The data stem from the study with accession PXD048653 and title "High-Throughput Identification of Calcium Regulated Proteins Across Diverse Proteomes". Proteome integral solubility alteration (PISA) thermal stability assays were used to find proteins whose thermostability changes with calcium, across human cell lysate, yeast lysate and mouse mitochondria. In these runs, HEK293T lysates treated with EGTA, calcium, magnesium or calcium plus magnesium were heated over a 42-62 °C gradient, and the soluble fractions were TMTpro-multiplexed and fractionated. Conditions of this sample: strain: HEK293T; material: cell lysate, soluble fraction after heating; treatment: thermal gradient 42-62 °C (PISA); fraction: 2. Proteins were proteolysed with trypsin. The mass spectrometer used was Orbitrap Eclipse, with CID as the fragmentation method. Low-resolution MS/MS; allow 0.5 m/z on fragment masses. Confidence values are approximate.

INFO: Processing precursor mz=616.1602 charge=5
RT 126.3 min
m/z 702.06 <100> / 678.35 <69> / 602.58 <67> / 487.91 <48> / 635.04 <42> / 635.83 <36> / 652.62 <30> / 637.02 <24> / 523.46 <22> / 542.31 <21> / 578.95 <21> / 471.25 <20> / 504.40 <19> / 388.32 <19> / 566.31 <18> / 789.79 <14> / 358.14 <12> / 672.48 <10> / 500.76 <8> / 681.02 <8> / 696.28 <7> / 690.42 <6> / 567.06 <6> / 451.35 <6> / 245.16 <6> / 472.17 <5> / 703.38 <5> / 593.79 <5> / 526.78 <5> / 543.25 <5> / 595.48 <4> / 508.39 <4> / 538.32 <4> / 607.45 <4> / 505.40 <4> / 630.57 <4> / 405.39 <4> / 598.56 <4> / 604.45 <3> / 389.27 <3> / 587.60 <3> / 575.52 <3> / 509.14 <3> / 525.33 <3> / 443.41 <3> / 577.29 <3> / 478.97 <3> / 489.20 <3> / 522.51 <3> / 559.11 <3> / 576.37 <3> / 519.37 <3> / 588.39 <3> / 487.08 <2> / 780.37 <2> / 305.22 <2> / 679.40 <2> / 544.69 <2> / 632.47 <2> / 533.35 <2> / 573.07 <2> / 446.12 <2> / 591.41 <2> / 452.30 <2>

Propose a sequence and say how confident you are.
[Acetyl]-ADEIAK[TMTpro]AQVARPGGDTIFGK[TMTpro]IIR (99%)

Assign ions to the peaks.
702.06 (y17³⁺), 678.35 (y16³⁺), 602.58 (y14³⁺), 487.91 (b6²⁺), 523.46 (b7²⁺), 542.31 (b5), 578.95 (y13³⁺), 471.25 (b4), 789.79 (y12²⁺), 358.14 (b3), 472.17 (b4 isotope), 543.25 (b5 isotope)

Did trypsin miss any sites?
2, after K6 and K20.

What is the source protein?
Adenosine 5'-monophosphoramidase HINT1 (HINT1, P49773), residues 2 to 24.